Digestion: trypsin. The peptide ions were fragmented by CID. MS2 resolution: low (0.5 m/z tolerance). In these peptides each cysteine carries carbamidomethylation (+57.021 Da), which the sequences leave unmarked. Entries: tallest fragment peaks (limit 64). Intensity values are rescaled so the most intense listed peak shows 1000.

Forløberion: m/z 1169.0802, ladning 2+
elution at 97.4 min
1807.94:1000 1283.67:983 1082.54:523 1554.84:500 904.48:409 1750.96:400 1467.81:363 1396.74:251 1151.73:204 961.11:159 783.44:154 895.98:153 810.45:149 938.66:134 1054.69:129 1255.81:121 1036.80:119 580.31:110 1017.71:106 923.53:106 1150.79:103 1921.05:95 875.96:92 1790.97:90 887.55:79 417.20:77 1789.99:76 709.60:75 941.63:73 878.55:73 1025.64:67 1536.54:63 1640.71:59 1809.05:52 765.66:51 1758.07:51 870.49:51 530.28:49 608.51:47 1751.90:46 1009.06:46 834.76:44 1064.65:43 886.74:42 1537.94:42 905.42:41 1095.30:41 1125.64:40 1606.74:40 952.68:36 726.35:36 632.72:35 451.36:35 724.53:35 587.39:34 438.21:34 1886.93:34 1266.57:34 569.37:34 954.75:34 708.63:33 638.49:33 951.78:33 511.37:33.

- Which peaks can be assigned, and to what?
  451.36 -> y3 +LYR; 580.31 -> y4 +E; 709.60 -> y5 +E; 810.45 -> y6 +T; 938.66 -> y7 +Q; 1025.64 -> y8 +S; 1082.54 -> y9 +G; 1283.67 -> y11 +NS; 1396.74 -> y12 +I; 1467.81 -> y13 +A; 1554.84 -> y14 +S; 1750.96 -> y16 +PV; 875.96 -> y16^2+; 1807.94 -> y17 +G; 904.48 -> y17^2+; 1921.05 -> y18 +I; 961.11 -> y18^2+; 1017.71 -> y19^2+ +I; 1125.64 -> y21^2+ +SE; 417.20 -> b4; 530.28 -> b5 +I; 587.39 -> b6 +G; 783.44 -> b8 +PV; 870.49 -> b9 +S; 941.63 -> b10 +A; 1054.69 -> b11 +I; 1255.81 -> b13 +NS; 1758.07 -> b18; 1886.93 -> b19 +E; 1064.65 -> y9-H2O; 1266.57 -> y11-NH3; 1537.94 -> y14-NH3; 1789.99 -> y17-H2O; 569.37 -> b6-H2O; 923.53 -> b10-H2O; 1150.79 -> b12-H2O; 1151.73 -> b12-NH3; 1751.90 -> y16 iso1; 1809.05 -> y17 iso1

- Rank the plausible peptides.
  SSEIIGPVSAINSGSQTEELYR
Confidence in the match: 99%

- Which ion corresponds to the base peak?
  Ion: y17. m/z: 1807.94. Corresponds to the last 17 residues (GPVSAINSGSQTEELYR), charge 1+.

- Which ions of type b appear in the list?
  b4, b5, b6, b8, b9, b10, b11, b13, b18 and b19.

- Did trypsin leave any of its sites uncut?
  There are none.

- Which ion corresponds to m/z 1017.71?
  Ion y19^2+ is the peak at m/z 1017.71: the last 19 residues (IIGPVSAINSGSQTEELYR), charge 2+.